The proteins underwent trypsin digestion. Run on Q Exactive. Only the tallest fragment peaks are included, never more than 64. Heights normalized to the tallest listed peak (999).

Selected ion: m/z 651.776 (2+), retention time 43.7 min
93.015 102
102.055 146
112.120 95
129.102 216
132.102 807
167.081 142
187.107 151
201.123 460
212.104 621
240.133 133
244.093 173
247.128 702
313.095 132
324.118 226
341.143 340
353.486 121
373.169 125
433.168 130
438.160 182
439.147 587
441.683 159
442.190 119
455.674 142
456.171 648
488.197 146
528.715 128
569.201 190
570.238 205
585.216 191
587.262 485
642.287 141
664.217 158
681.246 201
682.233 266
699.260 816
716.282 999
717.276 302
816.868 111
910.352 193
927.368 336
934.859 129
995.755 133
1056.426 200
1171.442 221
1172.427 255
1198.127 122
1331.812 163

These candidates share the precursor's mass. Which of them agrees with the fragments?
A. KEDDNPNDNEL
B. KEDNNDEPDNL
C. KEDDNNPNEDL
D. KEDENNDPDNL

Option C: KEDDNNPNEDL. Matched b and y fragment ions: 4 for A, 5 for B, 10 for C and 3 for D.

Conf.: 0.99
Ions assigned: {"E immonium": 102.055, "y1": 132.102, "int(NP)": 212.104, "b2-18": 240.133, "int(NE)": 244.093, "y2": 247.128, "int(PNE)": 341.143, "b3": 373.169, "b8-17(2+)": 455.674, "int(PNED)": 456.171, "b4": 488.197, "b9(2+)": 528.715, "y5-17": 570.238, "b5-17": 585.216, "y5": 587.262, "b6-17": 699.260, "b6": 716.282, "b8-17": 910.352, "b8": 927.368, "b9": 1056.426, "b10": 1171.442}